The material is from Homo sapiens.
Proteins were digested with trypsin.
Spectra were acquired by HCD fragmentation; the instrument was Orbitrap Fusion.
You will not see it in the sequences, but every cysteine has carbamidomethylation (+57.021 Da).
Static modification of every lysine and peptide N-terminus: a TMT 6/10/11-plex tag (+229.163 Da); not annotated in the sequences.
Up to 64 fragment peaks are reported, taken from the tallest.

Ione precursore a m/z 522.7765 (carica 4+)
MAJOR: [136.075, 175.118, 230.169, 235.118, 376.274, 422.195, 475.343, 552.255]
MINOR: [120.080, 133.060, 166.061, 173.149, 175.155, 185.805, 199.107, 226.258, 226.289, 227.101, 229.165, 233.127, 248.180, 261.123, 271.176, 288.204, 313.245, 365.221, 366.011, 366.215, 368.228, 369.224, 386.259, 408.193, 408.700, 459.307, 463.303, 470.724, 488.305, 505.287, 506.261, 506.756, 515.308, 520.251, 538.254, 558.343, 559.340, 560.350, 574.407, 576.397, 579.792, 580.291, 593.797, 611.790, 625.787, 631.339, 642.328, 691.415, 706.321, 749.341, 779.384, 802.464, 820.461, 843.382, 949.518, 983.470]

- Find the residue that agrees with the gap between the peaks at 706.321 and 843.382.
  The residue mass of histidine (H) is 137.059, which matches the gap of 137.061.

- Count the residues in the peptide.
  Its length is 13 residues.

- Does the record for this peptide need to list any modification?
  Yes, it bears oxidation on M3.

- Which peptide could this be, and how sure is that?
  EAM(ox)EHPYFYTVVK (prob. 99%)

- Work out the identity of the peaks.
  376.27: y1
475.34: y2
574.41: y3
706.32: b4
843.38: b5
422.20: b5^2
470.72: b6^2
552.26: b7^2
625.79: b8^2
642.33: b4-CH4SO
779.38: b5-CH4SO
408.19: int PYF
120.08: imm(F)
136.08: imm(Y)
230.17: whole tag

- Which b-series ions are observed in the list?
  b4, b5, b6, b7 and b8.

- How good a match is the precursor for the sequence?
  Theoretical m/z 522.7774; mass error -1.7 ppm.